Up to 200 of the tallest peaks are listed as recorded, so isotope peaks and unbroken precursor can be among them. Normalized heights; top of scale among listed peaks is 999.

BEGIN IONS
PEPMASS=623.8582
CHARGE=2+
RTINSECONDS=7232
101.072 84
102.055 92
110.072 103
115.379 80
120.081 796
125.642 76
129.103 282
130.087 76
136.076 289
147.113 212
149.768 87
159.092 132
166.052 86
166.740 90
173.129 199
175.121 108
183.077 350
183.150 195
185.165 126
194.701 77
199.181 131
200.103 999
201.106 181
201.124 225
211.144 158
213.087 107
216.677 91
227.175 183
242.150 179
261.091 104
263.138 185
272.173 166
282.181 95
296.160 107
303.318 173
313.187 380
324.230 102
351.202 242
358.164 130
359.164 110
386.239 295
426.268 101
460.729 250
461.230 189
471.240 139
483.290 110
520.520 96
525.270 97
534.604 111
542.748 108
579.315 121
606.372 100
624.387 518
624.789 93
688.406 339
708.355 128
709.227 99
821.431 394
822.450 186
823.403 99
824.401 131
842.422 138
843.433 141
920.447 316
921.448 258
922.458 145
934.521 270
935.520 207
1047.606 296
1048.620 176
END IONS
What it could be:
1. AQLLIEDIFGK (confidence 99%)
PTMs: none
Calculated monoisotopic mass: 1245.6969 Da
Error: +4.0 ppm
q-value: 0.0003
Precursor neutral mass: 1245.702 Da
Peak labels: 101.072 = imm Q | 102.055 = imm E | 120.081 = imm F | 129.103 = y1-H2O | 130.087 = y1-NH3 | 147.113 = y1 | 183.077 = b2-NH3 | 200.103 = b2 | 201.106 = b2 isotope | 296.160 = b3-NH3 | 313.187 = b3 | 351.202 = y3 | 426.268 = b4 | 579.315 = y5 | 708.355 = y6 | 821.431 = y7 | 934.521 = y8 | 935.520 = y8 isotope | 1047.606 = y9

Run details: Proteolysis was carried out with trypsin. How were the ions fragmented? By HCD.